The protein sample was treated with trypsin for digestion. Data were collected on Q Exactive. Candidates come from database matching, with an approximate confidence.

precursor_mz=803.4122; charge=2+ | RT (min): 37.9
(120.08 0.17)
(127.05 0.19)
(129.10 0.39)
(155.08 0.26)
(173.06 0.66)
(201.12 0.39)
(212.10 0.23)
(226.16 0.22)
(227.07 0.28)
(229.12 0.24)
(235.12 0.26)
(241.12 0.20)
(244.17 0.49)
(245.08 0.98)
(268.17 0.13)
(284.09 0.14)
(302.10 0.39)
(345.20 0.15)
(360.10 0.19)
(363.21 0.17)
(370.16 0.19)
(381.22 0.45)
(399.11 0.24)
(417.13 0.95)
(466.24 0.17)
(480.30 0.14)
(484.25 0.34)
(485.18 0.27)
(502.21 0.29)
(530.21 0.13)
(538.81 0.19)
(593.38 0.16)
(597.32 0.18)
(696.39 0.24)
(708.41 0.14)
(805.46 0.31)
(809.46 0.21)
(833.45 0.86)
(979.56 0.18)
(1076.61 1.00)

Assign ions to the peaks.
y2 244.17, y3 381.22, y4 480.30, y5 593.38, y6 708.41, y7 809.46, y9 979.56, y10 1076.61, y10++ 538.81, b2 173.06, b3 302.10, b4 417.13, b5 530.21, y1-H2O 129.10, y2-H2O 226.16, y3-H2O 363.21, b3-H2O 284.09, b4-H2O 399.11, a5 502.21, PG internal 155.08, DI-CO internal 201.12, DE-H2O internal 227.07, DI internal 229.12, HP internal 235.12, DE internal 245.08, IPG internal 268.17, DED internal 360.10, PGLTDI internal 597.32

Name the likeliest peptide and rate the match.
GDEDIPGLTDIVHPK (prob. 99%)

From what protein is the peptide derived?
40S ribosomal protein S6 (AA0117_g8702, A0A4Q4NB58, Alternaria alternata), residues 117 to 131; number of other genes with the same peptide: 1.